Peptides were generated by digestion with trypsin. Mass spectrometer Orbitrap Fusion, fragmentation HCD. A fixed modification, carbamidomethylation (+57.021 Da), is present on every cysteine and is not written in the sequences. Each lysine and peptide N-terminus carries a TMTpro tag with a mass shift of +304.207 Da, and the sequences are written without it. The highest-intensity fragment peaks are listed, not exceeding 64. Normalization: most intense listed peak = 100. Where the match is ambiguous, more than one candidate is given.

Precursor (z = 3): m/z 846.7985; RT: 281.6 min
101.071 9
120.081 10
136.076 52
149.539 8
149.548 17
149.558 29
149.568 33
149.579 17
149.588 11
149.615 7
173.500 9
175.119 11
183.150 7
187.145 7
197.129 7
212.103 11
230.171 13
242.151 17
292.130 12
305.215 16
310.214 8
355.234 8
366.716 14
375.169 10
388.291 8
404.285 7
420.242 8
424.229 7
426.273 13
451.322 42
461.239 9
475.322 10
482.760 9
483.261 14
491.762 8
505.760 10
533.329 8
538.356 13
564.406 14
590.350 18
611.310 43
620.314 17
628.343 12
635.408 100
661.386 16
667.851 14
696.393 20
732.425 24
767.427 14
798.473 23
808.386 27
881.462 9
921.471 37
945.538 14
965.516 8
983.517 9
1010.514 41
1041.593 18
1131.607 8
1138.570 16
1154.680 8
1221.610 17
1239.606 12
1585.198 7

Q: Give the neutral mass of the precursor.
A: In daltons, 2537.374, from (m/z − 1.00728) × 3.

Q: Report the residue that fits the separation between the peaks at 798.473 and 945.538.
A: Between the peaks lies a gap of 147.065, matching phenylalanine (F), for which the residue mass is 147.068.

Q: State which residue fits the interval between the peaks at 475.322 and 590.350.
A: The interval measures 115.028 and matches aspartate (D), residue mass 115.027.

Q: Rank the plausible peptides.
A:
1. GIDAADYQTIQIFYPSK: firm

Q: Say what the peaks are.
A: 101.071 -> imm Q; 120.081 -> imm F; 136.076 -> imm Y; 242.151 -> int. IQ; 292.130 -> int. YQ; 305.215 -> intact tag; 355.234 -> int. IQI; 451.322 -> y1; 475.322 -> b2; 538.356 -> y2; 590.350 -> b3; 635.408 -> y3; 661.386 -> b4; 732.425 -> b5; 798.473 -> y4; 945.538 -> y5; 1010.514 -> b7; 1041.593 -> y6-NH3; 1138.570 -> b8; 1221.610 -> b9-H2O

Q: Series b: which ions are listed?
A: b2, b3, b4, b5, b7 and b8.

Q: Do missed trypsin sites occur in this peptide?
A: No, none.